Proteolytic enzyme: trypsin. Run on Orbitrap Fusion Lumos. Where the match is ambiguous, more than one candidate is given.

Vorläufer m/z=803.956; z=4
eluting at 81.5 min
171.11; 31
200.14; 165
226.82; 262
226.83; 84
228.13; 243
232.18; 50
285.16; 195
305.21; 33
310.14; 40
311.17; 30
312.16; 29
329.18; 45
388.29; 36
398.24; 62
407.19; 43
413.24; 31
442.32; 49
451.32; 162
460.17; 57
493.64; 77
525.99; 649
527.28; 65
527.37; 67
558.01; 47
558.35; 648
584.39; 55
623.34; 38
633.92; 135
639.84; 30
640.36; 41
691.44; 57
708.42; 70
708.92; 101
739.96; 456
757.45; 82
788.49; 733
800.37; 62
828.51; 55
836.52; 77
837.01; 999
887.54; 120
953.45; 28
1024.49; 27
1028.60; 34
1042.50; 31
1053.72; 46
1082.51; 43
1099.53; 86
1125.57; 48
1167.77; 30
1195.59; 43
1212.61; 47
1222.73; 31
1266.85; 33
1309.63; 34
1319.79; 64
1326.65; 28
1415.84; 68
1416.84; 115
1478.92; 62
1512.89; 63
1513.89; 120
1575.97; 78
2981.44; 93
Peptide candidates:
1) NLGIELTDDQLNITPPPDVNGLK[+304.2071]K[+304.2071], probability 0.99
Elemental formula: C130[13C]14H240N32[15N]4O45
Theoretical neutral mass: 3211.7949 Da
Cleavages seen: 18 of 23
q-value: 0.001
Precursor neutral mass: 3211.795 Da
Labelled peaks: 451.32: y1, 442.32: y2++, 1053.72: y4, 527.37: y4++, 1167.77: y5, 584.39: y5++, 1266.85: y6, 633.92: y6++, 691.44: y7++, 1478.92: y8, 739.96: y8++, 493.64: y8+++, 1575.97: y9, 788.49: y9++, 525.99: y9+++, 837.01: y10++, 558.35: y10+++, 887.54: y11++, 228.13: b2, 285.16: b3, 398.24: b4, 527.28: b5, 640.36: b6, 1099.53: b10, 1212.61: b11, 1326.65: b12, 828.51: y10-NH3++, 623.34: b6-NH3, 953.45: b9-H2O, 1195.59: b11-NH3, 1309.63: b12-NH3, 200.14: a2, 171.11: LG internal, 310.14: PPD internal, 311.17: NIT-H2O internal, 312.16: PDV internal, 329.18: NIT internal, 407.19: PPPD internal, 413.24: LGIE internal, 460.17: TDDQ internal, 305.21: intact tag